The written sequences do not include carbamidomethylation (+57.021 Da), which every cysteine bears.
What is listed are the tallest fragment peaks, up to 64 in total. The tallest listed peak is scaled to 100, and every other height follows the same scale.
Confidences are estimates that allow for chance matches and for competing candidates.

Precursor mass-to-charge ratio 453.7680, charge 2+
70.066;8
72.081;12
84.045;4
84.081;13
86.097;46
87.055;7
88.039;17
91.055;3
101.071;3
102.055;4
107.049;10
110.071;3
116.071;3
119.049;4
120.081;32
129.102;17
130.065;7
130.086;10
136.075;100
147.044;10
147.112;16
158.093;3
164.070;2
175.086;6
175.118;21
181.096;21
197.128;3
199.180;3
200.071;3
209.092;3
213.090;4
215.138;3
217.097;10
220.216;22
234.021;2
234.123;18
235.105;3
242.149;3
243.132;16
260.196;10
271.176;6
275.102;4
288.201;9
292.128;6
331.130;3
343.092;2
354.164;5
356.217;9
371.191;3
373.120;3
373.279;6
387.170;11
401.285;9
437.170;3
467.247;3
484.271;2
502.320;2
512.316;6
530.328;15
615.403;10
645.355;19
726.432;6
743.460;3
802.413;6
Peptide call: YQLEIIK (confidence 99%)
Elemental formula: C43H71N9O12 | Monoisotopic mass: 905.5222 Da | Precursor mass error: -0.9 ppm | Neutral mass: 905.521 Da | Residues the ladder does not order: none
Peak assignments: {"136.075": "Y immonium", "86.097": "L/I immonium", "129.102": "y1-H2O+", "147.112": "y1+", "84.081": "K-NH3 immonium", "260.196": "y2+", "615.403": "y5+", "130.086": "y1-NH3+", "356.217": "int LEI", "292.128": "b2+", "373.279": "y3+", "726.432": "y6-NH3+", "275.102": "b2-NH3+", "84.045": "E-H2O immonium", "102.055": "E immonium", "743.460": "y6+", "371.191": "int QLE", "101.071": "Q immonium", "484.271": "int QLEI", "502.320": "y4+"}

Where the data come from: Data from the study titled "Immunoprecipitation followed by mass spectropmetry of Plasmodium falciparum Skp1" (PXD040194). The sample under study is from Plasmodium falciparum 3D7. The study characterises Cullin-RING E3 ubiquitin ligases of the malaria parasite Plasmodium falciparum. Saponin-isolated asexual parasites lysed in NP-40 buffer; GFP-Trap immunoprecipitation; SDS elution, short-stacked SDS-PAGE band, in-gel trypsin digestion; LC-MS/MS on Q Exactive HF with HCD fragmentation; Proteome Discoverer/Sequest HT results. Peptides were generated by digestion with trypsin. Instrument and fragmentation method: Q Exactive HF, HCD.